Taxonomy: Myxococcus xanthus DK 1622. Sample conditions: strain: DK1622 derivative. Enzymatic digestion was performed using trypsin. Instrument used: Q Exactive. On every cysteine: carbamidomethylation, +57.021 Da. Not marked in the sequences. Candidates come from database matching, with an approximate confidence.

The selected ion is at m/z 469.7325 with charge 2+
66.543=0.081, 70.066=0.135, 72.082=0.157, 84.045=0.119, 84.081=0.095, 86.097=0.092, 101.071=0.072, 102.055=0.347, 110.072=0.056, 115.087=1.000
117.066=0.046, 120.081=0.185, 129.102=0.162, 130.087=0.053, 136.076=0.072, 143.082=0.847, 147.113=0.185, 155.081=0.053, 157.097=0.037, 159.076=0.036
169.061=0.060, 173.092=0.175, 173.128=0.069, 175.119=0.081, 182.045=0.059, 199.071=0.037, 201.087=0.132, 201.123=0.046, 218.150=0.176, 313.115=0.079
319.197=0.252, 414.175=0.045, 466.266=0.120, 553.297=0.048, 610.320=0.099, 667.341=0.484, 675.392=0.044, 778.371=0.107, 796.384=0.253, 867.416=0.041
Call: AAEGGSFTAK - very strong, 99%
PTMs: none
Monoisotopic mass: 937.4505 Da
Precursor error: -0.1 ppm
Bonds covered: 9 of 9
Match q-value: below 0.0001
Protein match: Efflux transporter, RND family, MFP subunit (MXAN_3904, Q1D5I9)
Position in protein: 243-252
Assigned peaks: 115.087 -> a2 | 143.082 -> b2 | 667.341 -> y7 | 102.055 -> immonium E | 796.384 -> y8 | 319.197 -> y3 | 147.113 -> y1 | 120.081 -> immonium F | 218.150 -> y2 | 173.092 -> int. TA | 129.102 -> y1-H2O | 201.087 -> int. AE | 466.266 -> y4 | 84.045 -> immonium E-H2O | 778.371 -> y8-H2O | 610.320 -> y6 | 84.081 -> immonium K-NH3 | 130.087 -> y1-NH3 | 155.081 -> int. TA-H2O | 553.297 -> y5 | 201.123 -> y2-NH3 | 867.416 -> y9